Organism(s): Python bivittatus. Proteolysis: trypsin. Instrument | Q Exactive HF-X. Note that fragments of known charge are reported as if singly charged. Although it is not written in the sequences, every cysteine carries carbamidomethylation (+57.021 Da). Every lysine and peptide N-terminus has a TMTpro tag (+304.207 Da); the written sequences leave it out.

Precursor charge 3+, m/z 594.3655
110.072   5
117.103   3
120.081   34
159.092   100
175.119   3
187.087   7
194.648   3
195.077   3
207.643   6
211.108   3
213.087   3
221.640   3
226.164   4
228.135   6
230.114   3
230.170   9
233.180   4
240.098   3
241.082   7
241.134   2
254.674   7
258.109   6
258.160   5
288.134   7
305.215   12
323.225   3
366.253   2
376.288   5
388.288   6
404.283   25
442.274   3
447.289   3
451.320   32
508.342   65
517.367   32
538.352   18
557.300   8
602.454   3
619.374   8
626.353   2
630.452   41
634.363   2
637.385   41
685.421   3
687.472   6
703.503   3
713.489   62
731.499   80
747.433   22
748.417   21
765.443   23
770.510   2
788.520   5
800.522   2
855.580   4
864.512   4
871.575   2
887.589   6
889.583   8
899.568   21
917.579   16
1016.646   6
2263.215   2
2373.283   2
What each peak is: 159.092 imm(W); 226.164 y1++; 228.135 int. VQ; 230.114 int. QE-CO; 240.098 int. QE-H2O; 254.674 y2++; 258.109 int. QE; 288.134 int. TW; 305.215 whole tag; 376.288 a1; 404.283 b1; 451.320 y1; 508.342 y2; 517.367 b2; 602.454 a3; 619.374 y3-H2O; 630.452 b3; 637.385 y3; 703.503 a4; 713.489 b4-H2O; 731.499 b4; 747.433 y4-H2O; 748.417 y4-NH3; 765.443 y4; 864.512 y5; 889.583 a5; 899.568 b5-H2O; 917.579 b5; 1016.646 b6
Matches:
  VLLTWVQEGK [secure]
Modifications: only the fixed ones
Theoretical neutral mass: 1780.0744 Da
Precursor mass error: +0.2 ppm
Backbone bonds with an ion: 9 of 9
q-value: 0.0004
From protein: Prostaglandin reductase 1 (PTGR1, A0A9F2MXY8)
Neutral mass: 1780.075 Da